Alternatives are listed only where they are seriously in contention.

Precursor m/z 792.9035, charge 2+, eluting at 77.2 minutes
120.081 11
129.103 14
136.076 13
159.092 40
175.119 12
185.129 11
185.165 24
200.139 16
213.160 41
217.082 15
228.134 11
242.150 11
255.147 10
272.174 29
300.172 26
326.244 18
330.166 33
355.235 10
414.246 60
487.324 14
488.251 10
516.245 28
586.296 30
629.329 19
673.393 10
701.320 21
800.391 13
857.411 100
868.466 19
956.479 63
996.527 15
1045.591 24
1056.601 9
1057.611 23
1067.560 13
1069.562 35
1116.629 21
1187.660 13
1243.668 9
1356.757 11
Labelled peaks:
175.119  y(1)
272.174  y(2)
414.246  y(4)
586.296  y(6)
701.320  y(7)
800.391  y(8)
857.411  y(9)
956.479  y(10)
1069.562  y(11)
217.082  b(2)
330.166  b(3)
516.245  b(4)
629.329  b(5)
255.147  y(2)-NH3
488.251  a(4)
185.165  internal LV-CO
213.160  internal LV
300.172  internal LW
159.092  imm(W)
Assignment: TDLWLVGVDGN(+0.98)AAPR
Confidence: confident, 99%
Calculated monoisotopic mass: 1583.7944 Da; Precursor error: -1.2 ppm; Intensity explained: 67%; Source protein: Peptidase, S9C (Acylaminoacyl-peptidase) subfamily (MXAN_6601, Q1CY03); Position in protein: 114-128; Protein's organism: Myxococcus xanthus; Residues whose order the peaks leave open: T1-D2, G10-N11

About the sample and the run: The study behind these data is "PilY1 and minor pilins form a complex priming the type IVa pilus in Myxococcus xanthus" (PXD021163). The sample originates from Myxococcus xanthus DK 1622. Experimental condition: strain: DK1622 derivative. The peptides come from proteins digested with trypsin. The instrument was Q Exactive.